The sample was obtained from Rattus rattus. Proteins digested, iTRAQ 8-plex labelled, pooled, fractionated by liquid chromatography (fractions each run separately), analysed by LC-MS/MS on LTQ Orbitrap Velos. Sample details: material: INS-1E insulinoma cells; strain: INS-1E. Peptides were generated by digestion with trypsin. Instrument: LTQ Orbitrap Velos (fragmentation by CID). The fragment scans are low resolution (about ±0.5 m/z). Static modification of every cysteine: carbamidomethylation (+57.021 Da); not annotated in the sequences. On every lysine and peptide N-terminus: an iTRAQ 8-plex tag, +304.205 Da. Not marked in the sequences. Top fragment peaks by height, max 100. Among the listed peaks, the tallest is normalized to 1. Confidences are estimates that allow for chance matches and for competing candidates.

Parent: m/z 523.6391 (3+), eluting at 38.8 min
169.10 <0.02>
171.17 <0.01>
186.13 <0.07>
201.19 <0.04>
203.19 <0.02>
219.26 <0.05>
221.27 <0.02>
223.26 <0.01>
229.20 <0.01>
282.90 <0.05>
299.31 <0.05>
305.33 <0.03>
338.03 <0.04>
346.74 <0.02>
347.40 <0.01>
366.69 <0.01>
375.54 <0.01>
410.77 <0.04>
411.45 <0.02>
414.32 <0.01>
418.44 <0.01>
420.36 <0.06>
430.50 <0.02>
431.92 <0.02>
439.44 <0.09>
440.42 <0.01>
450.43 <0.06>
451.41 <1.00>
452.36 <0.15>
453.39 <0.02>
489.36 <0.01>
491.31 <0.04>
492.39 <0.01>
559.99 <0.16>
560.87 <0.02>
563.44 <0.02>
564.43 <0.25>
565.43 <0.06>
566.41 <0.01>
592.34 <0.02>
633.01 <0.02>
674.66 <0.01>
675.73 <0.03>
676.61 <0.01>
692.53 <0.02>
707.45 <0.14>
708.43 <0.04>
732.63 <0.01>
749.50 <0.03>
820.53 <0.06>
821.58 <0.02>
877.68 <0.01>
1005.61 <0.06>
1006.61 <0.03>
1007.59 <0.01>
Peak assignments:
282.90 → y2(2+)
410.77 → b5(2+)
420.36 → b1
439.44 → b6(2+)
451.41 → y1
452.36 → y1 13C
491.31 → b2
492.39 → b2 13C
559.99 → b8(2+)
564.43 → y2 or a3
692.53 → y3
707.45 → b4
708.43 → b4 13C
749.50 → y4
820.53 → b5
821.58 → b5 13C
1005.61 → b7
1006.61 → b7 13C
Suggested sequence: DATDLGQLK
Confidence in the match: almost certain, 99%
Lower-ranked matches: nothing close
Molecular formula: C54[13C]14H117N17[15N]2O22
Theoretical neutral mass: 1567.9031 Da
Intensity explained: 72%
Bond coverage: 7 of 8
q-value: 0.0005